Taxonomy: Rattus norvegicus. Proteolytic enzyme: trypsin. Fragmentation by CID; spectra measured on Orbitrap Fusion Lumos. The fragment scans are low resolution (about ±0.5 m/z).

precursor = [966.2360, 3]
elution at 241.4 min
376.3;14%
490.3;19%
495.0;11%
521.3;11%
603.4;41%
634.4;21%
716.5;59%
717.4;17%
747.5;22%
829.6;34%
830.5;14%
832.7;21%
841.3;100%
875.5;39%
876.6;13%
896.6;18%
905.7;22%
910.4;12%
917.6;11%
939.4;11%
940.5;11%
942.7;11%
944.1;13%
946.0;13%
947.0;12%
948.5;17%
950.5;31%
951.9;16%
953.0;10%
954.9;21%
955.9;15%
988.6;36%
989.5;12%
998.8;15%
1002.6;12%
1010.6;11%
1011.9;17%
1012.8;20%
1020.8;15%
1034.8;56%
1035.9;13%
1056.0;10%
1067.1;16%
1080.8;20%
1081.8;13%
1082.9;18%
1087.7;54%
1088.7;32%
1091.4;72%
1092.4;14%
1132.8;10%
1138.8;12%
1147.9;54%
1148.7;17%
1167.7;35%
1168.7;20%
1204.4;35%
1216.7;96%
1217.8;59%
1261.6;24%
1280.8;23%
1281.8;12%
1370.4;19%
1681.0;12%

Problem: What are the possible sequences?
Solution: [TMT6plex]-YQLLQLVEPFGVISNHLILNK[TMT6plex]
P(correct): 0.99

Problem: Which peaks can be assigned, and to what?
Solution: 376.3 (y1) | 490.3 (y2) | 495.0 (b6²⁺) | 521.3 (b2) | 603.4 (y3) | 634.4 (b3) | 716.5 (y4) | 717.4 (y4 M+1) | 747.5 (b4) | 829.6 (y5) | 830.5 (y5 M+1) | 841.3 (y13²⁺) | 875.5 (b5) | 876.6 (b5 M+1) | 896.6 (y14-H2O²⁺) | 905.7 (y14²⁺) | 946.0 (y15-H2O²⁺) | 954.9 (y15²⁺) | 988.6 (b6) | 989.5 (b6 M+1) | 1002.6 (y16-H2O²⁺) | 1011.9 (y16²⁺) | 1034.8 (b16²⁺) | 1080.8 (y7) | 1081.8 (y7 M+1) | 1087.7 (b7) | 1088.7 (b7 M+1) | 1091.4 (b17²⁺) | 1138.8 (b18-H2O²⁺) | 1147.9 (b18²⁺) | 1167.7 (y8) | 1168.7 (y8 M+1) | 1204.4 (b19²⁺) | 1216.7 (b8) | 1217.8 (b8 M+1) | 1261.6 (b20²⁺) | 1280.8 (y9) | 1281.8 (y9 M+1) | 1681.0 (y13)

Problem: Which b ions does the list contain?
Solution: b2, b3, b4, b5, b6, b7, b8, b16, b17, b18, b19 and b20.